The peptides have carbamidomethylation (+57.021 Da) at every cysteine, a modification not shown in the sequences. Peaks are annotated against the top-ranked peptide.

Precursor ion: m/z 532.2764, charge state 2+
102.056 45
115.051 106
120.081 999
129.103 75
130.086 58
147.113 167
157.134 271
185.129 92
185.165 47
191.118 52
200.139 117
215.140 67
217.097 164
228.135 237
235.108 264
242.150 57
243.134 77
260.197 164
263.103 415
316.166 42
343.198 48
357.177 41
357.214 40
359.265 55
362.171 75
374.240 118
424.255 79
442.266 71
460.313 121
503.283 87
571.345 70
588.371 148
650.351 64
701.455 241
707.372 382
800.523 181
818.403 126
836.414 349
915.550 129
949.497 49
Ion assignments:
immonium F: 120.081
y8: 836.414
b2: 228.135
y8-18: 818.403
y4: 374.240
a2: 200.139
y5: 503.283
y6: 650.351
y9: 949.497
immonium E: 102.056
y4-17: 357.214
Top candidate: NIGEFEGKLG, probability 75% / NIEGFEGKLG, probability 20%

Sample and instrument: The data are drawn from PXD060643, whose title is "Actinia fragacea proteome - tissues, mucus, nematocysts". Organism: Actinia fragacea. Experimental condition: extract: SDT buffer protein extract, trypsin digest. Protein cleavage by trypsin. Recorded with HCD fragmentation (instrument: Q Exactive HF).